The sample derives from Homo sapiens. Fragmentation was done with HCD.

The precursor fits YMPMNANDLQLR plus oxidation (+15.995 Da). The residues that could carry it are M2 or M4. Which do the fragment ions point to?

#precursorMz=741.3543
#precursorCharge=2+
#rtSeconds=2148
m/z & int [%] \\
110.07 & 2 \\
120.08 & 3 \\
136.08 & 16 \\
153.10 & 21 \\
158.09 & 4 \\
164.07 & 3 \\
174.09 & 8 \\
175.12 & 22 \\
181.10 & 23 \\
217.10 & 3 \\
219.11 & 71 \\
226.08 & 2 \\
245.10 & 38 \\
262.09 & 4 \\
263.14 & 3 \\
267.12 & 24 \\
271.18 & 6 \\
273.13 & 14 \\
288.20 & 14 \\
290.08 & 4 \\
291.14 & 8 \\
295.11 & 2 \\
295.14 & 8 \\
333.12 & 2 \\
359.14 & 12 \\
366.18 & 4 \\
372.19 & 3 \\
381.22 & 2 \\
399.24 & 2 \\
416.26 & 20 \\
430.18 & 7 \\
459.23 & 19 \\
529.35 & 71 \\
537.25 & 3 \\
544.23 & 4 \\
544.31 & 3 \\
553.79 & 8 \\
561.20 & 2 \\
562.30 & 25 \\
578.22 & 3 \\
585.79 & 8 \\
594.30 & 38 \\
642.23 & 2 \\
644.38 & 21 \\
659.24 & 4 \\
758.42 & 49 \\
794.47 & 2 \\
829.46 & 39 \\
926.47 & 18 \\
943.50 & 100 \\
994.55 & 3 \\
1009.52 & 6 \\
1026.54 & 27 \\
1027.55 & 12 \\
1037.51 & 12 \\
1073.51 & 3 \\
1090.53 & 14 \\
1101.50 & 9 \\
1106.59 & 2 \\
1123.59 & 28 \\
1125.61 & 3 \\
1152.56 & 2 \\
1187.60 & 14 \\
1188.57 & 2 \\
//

The modification must be on M4, not on M2, to fit y10++ at 594.30, y9+ at 1090.53 and y10+ at 1187.60. M4 is the site: YMPM(+15.99)NANDLQLR.

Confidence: good
Peak identities:
ion	m/z
imm Y	136.08
y1-NH3+	158.09
y1+	175.12
internal PM(+15.99)-CO	217.10
internal PM(+15.99)	245.10
internal M(+15.99)N	262.09
a2+	267.12
y2-NH3+	271.18
y2+	288.20
b2+	295.11
internal M(+15.99)NA	333.12
internal PM(+15.99)N	359.14
y3-NH3+	399.24
y3+	416.26
internal PM(+15.99)NA	430.18
y4+	529.35
y9-NH3++	537.25
y10-CH4SO++	562.30
y10-NH3++	585.79
y10++	594.30
y5+	644.38
y6+	758.42
y7+	829.46
y8-NH3+	926.47
y8+	943.50
y9-CH4SO+	1026.54
y9-NH3+	1073.51
y9+	1090.53
y10-CH4SO+	1123.59
y10+	1187.60